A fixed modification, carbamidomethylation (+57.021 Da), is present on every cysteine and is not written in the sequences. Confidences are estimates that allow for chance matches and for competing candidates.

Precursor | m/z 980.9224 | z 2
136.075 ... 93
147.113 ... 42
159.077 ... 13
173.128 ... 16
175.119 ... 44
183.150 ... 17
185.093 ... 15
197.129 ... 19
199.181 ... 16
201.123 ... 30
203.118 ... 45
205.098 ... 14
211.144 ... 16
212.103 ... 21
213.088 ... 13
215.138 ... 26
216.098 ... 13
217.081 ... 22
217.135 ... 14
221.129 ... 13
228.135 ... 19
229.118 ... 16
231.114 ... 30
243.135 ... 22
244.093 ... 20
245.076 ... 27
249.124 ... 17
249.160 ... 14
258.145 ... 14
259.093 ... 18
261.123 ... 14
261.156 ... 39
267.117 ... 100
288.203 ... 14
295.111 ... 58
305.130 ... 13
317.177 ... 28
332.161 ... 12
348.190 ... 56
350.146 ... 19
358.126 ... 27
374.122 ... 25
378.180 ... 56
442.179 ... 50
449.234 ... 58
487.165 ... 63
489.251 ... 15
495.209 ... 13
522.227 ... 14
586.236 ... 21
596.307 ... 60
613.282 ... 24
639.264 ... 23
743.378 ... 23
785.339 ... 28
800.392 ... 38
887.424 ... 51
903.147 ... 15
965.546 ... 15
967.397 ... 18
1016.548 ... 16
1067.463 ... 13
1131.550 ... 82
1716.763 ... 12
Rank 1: M[+15.9949]FFGTDDPFSGFFTSGGK
Confidence in the match: very high, 99%
Next best: none in contention
Error: -2.4 ppm | Intensity explained: 42% | Bonds covered: 11 of 17 | Protein: DnaJ homolog subfamily B member 13 (G4VQD2) | Location: 99-116 | Order taken from the database: M1-F2, G4-D7, P8-F9
Ions assigned:
- 147.113: y1
- 261.156: y3
- 348.190: y4
- 449.234: y5
- 596.307: y6
- 743.378: y7
- 800.392: y8
- 887.424: y9
- 1131.550: y11
- 295.111: b2
- 442.179: b3
- 231.114: b2-CH4SO
- 378.180: b3-CH4SO
- 267.117: a2
- 332.161: internal-PFS

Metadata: The sample originates from Schistosoma mansoni. Sample details: material: male head; time: adult, 45 days after mouse infection; sex: male. The proteins were cleaved with trypsin.